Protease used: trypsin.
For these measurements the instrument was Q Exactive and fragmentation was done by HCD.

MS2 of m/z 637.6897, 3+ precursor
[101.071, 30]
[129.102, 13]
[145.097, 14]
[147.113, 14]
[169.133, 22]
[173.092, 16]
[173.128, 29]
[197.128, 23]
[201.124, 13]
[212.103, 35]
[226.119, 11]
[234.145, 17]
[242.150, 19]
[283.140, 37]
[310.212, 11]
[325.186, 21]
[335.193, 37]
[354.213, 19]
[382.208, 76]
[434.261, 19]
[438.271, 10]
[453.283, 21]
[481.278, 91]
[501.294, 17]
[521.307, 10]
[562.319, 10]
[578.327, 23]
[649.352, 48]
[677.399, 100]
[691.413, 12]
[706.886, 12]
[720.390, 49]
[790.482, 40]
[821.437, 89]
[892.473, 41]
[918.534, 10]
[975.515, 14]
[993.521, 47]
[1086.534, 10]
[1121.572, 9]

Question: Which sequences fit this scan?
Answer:
1) VPNAVPVLQTATASQVTSK (prob. 99%)

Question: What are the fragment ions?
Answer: 101.071 (Imm-Q) | 129.102 (y1-H2O) | 145.097 (internal TA-CO) | 147.113 (y1) | 169.133 (a2) | 173.092 (internal TA) | 173.128 (internal VT-CO) | 197.128 (b2) | 201.124 (internal VT) | 212.103 (internal PN) | 234.145 (y2) | 242.150 (internal LQ) | 283.140 (internal PNA) | 310.212 (internal PVL) | 335.193 (y3) | 354.213 (a4) | 382.208 (b4) | 434.261 (y4) | 438.271 (internal PVLQ) | 453.283 (a5) | 481.278 (b5) | 562.319 (y5) | 578.327 (b6) | 649.352 (y6) | 677.399 (b7) | 706.886 (y14-H2O(2+)) | 720.390 (y7) | 790.482 (b8) | 821.437 (y8) | 892.473 (y9) | 918.534 (b9) | 975.515 (y10-H2O) | 993.521 (y10) | 1121.572 (y11)

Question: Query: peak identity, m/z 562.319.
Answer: m/z: 562.319 | Ion: y5 | Description: the last 5 residues (QVTSK), charge 1+

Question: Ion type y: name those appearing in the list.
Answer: y1, y2, y3, y4, y5, y6, y7, y8, y9, y10 and y11.

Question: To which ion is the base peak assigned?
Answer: That peak, m/z 677.399, is b7: the first 7 residues (VPNAVPV), charge 1+.